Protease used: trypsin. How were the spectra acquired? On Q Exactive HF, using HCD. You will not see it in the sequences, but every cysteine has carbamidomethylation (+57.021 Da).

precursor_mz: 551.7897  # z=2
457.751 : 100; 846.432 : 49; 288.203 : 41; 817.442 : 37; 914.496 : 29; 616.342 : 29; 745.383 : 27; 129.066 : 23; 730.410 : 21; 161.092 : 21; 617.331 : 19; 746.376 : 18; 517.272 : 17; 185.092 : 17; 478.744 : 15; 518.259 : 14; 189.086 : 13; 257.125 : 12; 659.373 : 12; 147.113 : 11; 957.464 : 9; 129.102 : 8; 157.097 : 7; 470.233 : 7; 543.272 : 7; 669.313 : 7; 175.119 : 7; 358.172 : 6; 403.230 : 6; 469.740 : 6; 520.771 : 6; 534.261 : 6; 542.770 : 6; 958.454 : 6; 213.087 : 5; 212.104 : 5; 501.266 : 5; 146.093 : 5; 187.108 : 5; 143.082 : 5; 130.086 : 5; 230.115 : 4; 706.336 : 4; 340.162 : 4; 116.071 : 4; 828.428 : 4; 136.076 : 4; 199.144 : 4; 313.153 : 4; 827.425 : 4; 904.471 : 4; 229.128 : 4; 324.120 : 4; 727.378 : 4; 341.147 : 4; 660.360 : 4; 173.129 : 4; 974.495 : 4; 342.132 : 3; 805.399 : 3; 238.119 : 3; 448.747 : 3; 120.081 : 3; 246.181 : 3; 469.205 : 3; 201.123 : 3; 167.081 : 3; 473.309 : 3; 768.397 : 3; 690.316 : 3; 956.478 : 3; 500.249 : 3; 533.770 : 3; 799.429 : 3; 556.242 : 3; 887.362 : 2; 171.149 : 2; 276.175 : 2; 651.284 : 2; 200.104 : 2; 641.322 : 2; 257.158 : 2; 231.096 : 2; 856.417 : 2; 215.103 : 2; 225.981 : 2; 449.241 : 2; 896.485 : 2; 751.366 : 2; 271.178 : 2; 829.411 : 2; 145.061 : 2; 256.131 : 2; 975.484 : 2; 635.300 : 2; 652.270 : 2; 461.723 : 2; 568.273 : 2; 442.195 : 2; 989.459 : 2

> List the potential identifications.
* TSPSAGENLVK (very strong, 99%)

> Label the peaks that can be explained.
y9++ (457.751); y8+ (817.442); y9+ (914.496); y7+ (730.410); a2+ (161.092); b2+ (189.086); y6+ (659.373); y1+ (147.113); y1-H2O+ (129.102); y10++ (501.266); y1-NH3+ (130.086); internal PSAG (313.153); internal PSA-H2O (238.119); y9-H2O++ (448.747); y2+ (246.181); y4+ (473.309); b10+ (956.478); y8-H2O+ (799.429); y9-NH3++ (449.241); y9-H2O+ (896.485); internal PSA (256.131); internal PSAGE (442.195)
Looks chimeric with: GAQTEVNDLR (2+), giving b2+ (129.066); y1+ (175.119); b3+ (257.125); y2+ (288.203); b4+ (358.172); y3+ (403.230); y4+ (517.272); y5+ (616.342); y6+ (745.383); y7+ (846.432); y8+ (974.495)